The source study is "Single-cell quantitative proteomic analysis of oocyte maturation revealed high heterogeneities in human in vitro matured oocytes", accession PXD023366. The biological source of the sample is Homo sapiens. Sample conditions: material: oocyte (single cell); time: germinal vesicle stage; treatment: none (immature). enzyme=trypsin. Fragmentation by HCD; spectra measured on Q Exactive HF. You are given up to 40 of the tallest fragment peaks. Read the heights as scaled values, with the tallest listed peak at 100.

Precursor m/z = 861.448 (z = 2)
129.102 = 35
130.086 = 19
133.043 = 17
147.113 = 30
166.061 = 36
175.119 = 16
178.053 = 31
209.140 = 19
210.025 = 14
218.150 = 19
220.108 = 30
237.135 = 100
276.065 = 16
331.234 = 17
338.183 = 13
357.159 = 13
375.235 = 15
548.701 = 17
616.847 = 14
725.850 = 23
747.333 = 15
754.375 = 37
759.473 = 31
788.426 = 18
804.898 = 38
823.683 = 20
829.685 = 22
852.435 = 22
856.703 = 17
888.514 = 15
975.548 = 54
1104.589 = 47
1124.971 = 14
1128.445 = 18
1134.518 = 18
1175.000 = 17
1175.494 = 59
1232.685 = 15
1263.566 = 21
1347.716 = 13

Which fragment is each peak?
175.119,y1 +R
375.235,y3 +LS
759.473,y7
888.514,y8 +E
975.548,y9 +S
1104.589,y10 +E
1232.685,y11 +K
616.847,y11 2+
1347.716,y12 +D
754.375,y13 2+ +C(+57.02)
804.898,y14 2+ +T
747.333,b6
357.159,b3-H2O
852.435,parent-H2O 2+
133.043,C(cam) immonium

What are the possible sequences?
ITC(+57.02)DKESEGTLLLSR
Certainty: fairly high
Close rivals: nothing close

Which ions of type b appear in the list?
b6.

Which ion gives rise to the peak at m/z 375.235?
m/z 375.235 corresponds to y3, i.e. the last 3 residues (LSR), charge 1+.

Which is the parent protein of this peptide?
Tudor and KH domain-containing protein (TDRKH, Q9Y2W6), residues 158 to 172.